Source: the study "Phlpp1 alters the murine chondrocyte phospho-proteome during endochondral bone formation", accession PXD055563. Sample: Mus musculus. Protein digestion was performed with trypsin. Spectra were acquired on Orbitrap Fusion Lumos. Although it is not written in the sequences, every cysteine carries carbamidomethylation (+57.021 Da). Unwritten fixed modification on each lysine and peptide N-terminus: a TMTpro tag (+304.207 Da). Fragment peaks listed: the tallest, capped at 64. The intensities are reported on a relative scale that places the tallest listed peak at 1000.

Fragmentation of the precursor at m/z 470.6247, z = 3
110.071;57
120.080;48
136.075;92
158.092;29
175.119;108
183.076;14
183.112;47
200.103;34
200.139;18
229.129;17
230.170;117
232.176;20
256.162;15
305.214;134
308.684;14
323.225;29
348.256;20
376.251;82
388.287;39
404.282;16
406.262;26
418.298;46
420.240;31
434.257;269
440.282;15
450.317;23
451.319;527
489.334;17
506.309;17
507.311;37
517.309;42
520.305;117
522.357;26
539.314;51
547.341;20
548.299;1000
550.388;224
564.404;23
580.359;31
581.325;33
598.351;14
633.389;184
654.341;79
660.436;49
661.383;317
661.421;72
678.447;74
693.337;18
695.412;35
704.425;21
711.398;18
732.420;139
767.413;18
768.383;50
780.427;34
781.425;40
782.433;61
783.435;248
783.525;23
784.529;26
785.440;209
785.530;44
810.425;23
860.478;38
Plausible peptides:
#1 ENIAQVK 99%
PTMs: only the fixed ones; Calculated mass: 1408.8535 Da; Error: -0.9 ppm; Bond coverage: 6 of 6; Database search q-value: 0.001
Ion assignments:
| m/z | ion |
|---|---|
| 200.10 | internal-AQ |
| 305.21 | whole tag |
| 406.26 | a1 |
| 434.26 | b1 |
| 451.32 | y1 |
| 520.31 | a2 |
| 548.30 | b2 |
| 550.39 | y2 |
| 633.39 | a3 |
| 660.44 | y3-18 |
| 661.38 | b3 |
| 661.42 | y3-17 |
| 678.45 | y3 |
| 704.43 | a4 |
| 732.42 | b4 |
| 860.48 | b5 |